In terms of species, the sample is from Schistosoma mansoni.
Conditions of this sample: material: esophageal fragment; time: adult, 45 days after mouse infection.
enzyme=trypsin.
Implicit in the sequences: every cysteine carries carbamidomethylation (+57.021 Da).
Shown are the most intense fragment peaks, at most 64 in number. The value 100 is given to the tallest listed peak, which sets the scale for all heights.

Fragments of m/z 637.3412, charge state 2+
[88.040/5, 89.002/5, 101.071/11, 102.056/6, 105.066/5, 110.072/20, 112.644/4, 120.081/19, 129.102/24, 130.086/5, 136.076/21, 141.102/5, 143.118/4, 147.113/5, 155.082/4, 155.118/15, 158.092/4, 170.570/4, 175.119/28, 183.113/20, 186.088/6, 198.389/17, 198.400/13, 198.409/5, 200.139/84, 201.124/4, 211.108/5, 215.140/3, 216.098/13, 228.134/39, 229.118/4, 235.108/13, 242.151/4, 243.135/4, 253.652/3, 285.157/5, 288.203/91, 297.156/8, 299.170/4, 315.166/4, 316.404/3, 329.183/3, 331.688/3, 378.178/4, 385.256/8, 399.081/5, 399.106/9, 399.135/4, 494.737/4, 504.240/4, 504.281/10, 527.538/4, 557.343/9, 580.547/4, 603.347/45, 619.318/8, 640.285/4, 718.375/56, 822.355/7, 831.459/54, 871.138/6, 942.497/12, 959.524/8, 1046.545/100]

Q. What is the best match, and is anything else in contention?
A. {"NLSQIDVTDIR": "99%"}

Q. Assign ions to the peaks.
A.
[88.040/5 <immonium D>, 89.002/5 <n/a>, 101.071/11 <immonium Q>, 102.056/6 <n/a>, 105.066/5 <n/a>, 110.072/20 <n/a>, 112.644/4 <n/a>, 120.081/19 <n/a>, 129.102/24 <n/a>, 130.086/5 <n/a>, 136.076/21 <n/a>, 141.102/5 <n/a>, 143.118/4 <n/a>, 147.113/5 <n/a>, 155.082/4 <n/a>, 155.118/15 <n/a>, 158.092/4 <y1-NH3>, 170.570/4 <n/a>, 175.119/28 <y1>, 183.113/20 <internal-LS-H2O>, 186.088/6 <n/a>, 198.389/17 <n/a>, 198.400/13 <n/a>, 198.409/5 <n/a>, 200.139/84 <a2>, 201.124/4 <internal-LS>, 211.108/5 <b2-NH3>, 215.140/3 <n/a>, 216.098/13 <internal-SQ>, 228.134/39 <b2>, 229.118/4 <internal-ID>, 235.108/13 <n/a>, 242.151/4 <internal-QI>, 243.135/4 <n/a>, 253.652/3 <n/a>, 285.157/5 <n/a>, 288.203/91 <y2>, 297.156/8 <b3-H2O>, 299.170/4 <n/a>, 315.166/4 <b3>, 316.404/3 <n/a>, 329.183/3 <internal-LSQ>, 331.688/3 <n/a>, 378.178/4 <n/a>, 385.256/8 <n/a>, 399.081/5 <n/a>, 399.106/9 <n/a>, 399.135/4 <n/a>, 494.737/4 <n/a>, 504.240/4 <n/a>, 504.281/10 <y4>, 527.538/4 <n/a>, 557.343/9 <n/a>, 580.547/4 <n/a>, 603.347/45 <y5>, 619.318/8 <n/a>, 640.285/4 <n/a>, 718.375/56 <y6>, 822.355/7 <n/a>, 831.459/54 <y7>, 871.138/6 <n/a>, 942.497/12 <y8-NH3>, 959.524/8 <y8>, 1046.545/100 <y9>]

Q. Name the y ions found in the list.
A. y1, y2, y4, y5, y6, y7, y8 and y9.

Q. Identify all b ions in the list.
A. b2 and b3.

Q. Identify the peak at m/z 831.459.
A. Peak at m/z 831.459, assigned y7: the last 7 residues (IDVTDIR), charge 1+.

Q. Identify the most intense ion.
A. The signal at m/z 1046.545 corresponds to y9, namely the last 9 residues (SQIDVTDIR), charge 1+.